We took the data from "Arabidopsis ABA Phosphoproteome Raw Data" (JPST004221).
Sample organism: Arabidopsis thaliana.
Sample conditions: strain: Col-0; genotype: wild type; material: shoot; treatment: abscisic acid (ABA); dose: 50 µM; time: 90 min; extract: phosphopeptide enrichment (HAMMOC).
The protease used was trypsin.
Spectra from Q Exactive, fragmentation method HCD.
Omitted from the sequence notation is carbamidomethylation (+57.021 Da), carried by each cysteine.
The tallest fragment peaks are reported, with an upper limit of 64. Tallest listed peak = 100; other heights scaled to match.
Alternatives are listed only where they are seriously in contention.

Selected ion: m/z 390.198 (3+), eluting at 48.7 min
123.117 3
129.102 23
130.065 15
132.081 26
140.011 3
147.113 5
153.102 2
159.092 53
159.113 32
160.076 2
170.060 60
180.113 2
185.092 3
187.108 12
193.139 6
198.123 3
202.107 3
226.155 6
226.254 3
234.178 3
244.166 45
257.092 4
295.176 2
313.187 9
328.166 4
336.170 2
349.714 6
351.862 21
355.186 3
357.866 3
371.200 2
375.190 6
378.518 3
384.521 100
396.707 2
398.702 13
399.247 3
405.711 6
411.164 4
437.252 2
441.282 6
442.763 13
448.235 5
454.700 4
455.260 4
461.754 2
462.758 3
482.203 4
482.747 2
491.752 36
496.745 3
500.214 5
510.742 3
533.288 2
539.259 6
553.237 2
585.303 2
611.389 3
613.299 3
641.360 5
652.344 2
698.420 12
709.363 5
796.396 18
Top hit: WSVSGLKS[Phospho]PK
Conf.: very strong
Next best: n/a
Modified residues: phosphorylation on S8
Molecular formula: C50H82N13O17P
Monoisotopic mass: 1167.5689 Da
Matched intensity: 65%
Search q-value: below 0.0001
Fragment assignments: y_1-H2O 129.102 | y_1 147.113 | imm(W) 159.092 | internal SV-CO 159.113 | internal SV 187.108 | y_2-H2O 226.155 | y_2 244.166 | y_3-H3PO4 313.187 | y_7-H3PO4 2+ 349.714 | y_6 2+ 355.186 | b_7-NH3 2+ 371.200 | parent-NH3 3+ 384.521 | y_7 2+ 398.702 | y_8-H3PO4 2+ 399.247 | y_3 411.164 | y_4-H3PO4 441.282 | y_9-H3PO4 2+ 442.763 | y_8 2+ 448.235 | b_8-NH3 2+ 454.700 | y_9-H2O 2+ 482.747 | y_9 2+ 491.752 | y_4 539.259 | y_6-H3PO4 611.389 | y_5 652.344 | y_7-H3PO4 698.420 | y_6 709.363 | y_7 796.396